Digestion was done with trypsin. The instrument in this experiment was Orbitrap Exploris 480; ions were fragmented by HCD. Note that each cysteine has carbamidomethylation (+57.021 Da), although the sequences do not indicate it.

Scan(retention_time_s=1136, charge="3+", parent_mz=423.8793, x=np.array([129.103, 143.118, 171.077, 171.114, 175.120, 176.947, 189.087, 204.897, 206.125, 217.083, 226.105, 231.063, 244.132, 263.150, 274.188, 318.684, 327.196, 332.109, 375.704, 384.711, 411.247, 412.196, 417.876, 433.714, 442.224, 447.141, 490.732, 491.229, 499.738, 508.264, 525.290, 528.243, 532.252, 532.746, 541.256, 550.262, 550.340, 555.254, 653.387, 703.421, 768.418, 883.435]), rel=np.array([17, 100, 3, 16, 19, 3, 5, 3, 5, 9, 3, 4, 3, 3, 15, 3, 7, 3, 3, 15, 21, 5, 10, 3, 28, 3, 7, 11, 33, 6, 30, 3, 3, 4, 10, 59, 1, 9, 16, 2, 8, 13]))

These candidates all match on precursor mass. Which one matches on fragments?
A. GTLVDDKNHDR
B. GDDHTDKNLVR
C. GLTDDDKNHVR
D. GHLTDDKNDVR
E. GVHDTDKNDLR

C, GLTDDDKNHVR.

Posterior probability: 0.99
Peak annotations:
mz,ion
143.12,a2
171.11,b2
175.12,y1
189.09,internal TD-CO
206.13,y3++
217.08,internal TD
231.06,internal DD
244.13,internal DK
263.15,y4++
274.19,y2
318.68,y5-NH3++
327.20,y5++
332.11,internal TDD
375.70,y6-H2O++
384.71,y6++
411.25,y3
417.88,p-H2O+++
433.71,y7-NH3++
442.22,y7++
447.14,internal TDDD
490.73,y8-H2O++
491.23,y8-NH3++
499.74,y8++
508.26,y4-NH3
525.29,y4
541.26,y9-H2O++
550.26,y9++
653.39,y5
768.42,y6
883.44,y7